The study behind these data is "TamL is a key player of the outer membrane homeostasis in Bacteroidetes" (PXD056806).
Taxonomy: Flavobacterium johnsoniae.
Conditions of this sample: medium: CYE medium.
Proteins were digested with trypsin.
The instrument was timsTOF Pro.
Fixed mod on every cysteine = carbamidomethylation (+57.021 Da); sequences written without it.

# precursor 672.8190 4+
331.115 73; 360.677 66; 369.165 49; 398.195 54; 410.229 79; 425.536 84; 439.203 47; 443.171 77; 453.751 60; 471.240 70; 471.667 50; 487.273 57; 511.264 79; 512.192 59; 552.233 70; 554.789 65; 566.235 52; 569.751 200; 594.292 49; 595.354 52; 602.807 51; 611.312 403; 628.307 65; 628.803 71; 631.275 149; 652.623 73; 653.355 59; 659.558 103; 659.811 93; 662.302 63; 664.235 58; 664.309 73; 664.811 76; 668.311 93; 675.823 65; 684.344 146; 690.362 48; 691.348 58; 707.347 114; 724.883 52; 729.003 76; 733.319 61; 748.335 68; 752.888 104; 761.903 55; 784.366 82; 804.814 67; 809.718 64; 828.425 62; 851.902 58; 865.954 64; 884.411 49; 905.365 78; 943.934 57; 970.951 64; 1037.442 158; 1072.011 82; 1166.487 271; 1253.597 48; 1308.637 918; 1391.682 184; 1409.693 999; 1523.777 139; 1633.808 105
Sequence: YVFHNSSSDELTSNSNSLGFGNRR - strong
Modified residues: none
Theoretical neutral mass: 2687.2324 Da
Error: +5.4 ppm
Intensity explained: 52%
Backbone bonds with an ion: 8 of 23
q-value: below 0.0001
Source protein: TonB-dependent transporter Oar-like beta-barrel domain-containing protein (Fjoh_3841, A5FD66)
Location: 379-402
Measured neutral mass: 2687.247 Da
Order taken from the database: Y1-S6, S7-D9, N14-N16, L18-R24
Matched peaks: y7^2 at 410.229 | y8^2 at 453.751 | y11^2 at 611.312 | b11-18^2 at 631.275 | parent-18^4 at 668.311 | b6 at 748.335 | y14-18^2 at 752.888 | y14^2 at 761.903 | b8-17 at 905.365 | y18^2 at 970.951 | b9 at 1037.442 | b10 at 1166.487 | y12 at 1308.637 | y13-18 at 1391.682 | y13 at 1409.693 | y15-18 at 1633.808